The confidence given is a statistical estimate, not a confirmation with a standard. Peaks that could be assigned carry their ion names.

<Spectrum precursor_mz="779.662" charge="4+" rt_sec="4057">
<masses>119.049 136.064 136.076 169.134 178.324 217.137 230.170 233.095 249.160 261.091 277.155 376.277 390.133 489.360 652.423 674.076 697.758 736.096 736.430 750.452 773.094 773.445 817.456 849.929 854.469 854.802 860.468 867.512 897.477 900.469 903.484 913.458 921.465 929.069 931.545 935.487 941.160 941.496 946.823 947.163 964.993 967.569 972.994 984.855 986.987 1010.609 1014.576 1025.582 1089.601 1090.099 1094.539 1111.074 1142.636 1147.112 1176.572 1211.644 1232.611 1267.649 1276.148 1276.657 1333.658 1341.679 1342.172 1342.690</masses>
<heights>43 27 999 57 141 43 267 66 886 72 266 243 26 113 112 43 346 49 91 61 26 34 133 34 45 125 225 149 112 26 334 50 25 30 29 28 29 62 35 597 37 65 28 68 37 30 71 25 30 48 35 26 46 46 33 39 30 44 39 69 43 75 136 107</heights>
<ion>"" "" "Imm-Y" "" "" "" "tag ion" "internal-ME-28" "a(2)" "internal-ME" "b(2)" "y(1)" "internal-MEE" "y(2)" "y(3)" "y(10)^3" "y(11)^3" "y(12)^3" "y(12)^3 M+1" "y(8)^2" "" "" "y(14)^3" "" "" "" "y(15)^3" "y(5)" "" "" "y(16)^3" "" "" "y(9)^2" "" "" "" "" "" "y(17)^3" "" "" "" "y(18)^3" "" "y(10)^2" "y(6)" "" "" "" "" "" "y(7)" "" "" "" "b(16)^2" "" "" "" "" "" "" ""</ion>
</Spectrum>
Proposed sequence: YLMEEDEDAYK[+229.1629]K[+229.1629]QFSQYIK[+229.1629] (very high)
Molecular formula: C134[13C]12H222N27[15N]3O42S; Calculated monoisotopic mass: 3114.6192 Da; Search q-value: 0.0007; Source protein: Large ribosomal subunit protein uL18 (RPL5, P46777); Residues: 210-228

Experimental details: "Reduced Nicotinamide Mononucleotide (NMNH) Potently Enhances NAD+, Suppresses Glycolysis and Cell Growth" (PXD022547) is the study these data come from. Derived from Homo sapiens. The sample: material: cultured cells. Proteins were subjected to digestion with trypsin. Instrument and fragmentation method: Orbitrap Fusion Lumos, HCD.